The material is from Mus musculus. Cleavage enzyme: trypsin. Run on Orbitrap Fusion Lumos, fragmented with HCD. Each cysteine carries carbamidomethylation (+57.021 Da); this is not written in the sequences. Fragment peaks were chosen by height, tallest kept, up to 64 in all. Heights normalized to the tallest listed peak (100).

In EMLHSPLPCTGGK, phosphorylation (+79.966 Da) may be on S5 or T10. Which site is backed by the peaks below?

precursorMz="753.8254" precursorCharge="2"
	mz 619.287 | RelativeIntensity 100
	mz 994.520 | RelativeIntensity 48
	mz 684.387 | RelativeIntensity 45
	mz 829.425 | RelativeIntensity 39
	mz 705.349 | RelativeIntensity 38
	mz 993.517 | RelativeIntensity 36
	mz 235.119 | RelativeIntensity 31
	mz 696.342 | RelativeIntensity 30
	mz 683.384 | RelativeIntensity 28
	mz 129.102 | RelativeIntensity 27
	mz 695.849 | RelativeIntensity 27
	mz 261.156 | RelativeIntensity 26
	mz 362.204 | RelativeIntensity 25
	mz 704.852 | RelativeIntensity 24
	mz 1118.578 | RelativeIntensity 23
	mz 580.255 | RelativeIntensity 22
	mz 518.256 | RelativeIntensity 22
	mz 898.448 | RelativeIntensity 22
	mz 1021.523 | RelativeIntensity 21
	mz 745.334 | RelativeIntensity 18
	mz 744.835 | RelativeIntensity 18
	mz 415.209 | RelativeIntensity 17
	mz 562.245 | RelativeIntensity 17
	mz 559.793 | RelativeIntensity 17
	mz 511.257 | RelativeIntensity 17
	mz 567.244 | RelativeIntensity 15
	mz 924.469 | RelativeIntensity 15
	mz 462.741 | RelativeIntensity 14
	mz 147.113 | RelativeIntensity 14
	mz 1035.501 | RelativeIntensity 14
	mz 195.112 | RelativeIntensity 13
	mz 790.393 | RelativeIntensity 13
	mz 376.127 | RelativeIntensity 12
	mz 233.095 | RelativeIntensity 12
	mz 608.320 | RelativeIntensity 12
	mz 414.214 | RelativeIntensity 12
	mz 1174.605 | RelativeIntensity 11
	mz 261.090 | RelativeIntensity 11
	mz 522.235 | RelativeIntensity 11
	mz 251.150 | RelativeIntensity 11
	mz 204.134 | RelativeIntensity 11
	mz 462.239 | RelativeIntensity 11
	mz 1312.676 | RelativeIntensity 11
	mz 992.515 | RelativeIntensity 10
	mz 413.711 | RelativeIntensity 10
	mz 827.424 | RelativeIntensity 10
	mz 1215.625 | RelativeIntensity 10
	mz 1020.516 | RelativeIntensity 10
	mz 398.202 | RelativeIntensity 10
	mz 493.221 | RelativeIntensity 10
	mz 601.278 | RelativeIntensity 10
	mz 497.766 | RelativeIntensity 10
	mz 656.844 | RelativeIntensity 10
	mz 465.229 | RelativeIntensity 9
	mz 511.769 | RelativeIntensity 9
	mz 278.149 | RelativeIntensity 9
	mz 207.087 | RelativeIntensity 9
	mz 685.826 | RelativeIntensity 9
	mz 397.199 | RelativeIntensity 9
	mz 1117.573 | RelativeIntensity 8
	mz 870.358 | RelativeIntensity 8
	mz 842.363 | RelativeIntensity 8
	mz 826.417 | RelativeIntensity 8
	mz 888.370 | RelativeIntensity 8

With the modification on S5 there is a fit to y4 at 362.204, y6 at 619.287 and y8 at 829.425; with it on T10 there is not. EMLHS[Phospho]PLPCTGGK, with S5 as the site.

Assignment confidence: very likely, 90%
Peak annotations: [(147.113, "y1"), (204.134, "y2"), (261.156, "y3"), (362.204, "y4"), (522.235, "y5"), (619.287, "y6"), (829.425, "y8"), (567.244, "y10++"), (261.090, "b2"), (888.370, "b7"), (129.102, "y1-H2O"), (601.278, "y6-H2O"), (898.448, "y9-H3PO4"), (1035.501, "y10-H3PO4"), (518.256, "y10-H3PO4++"), (580.255, "b5-H3PO4"), (790.393, "b7-H3PO4"), (870.358, "b7-H2O"), (233.095, "a2"), (376.127, "int CTGG")]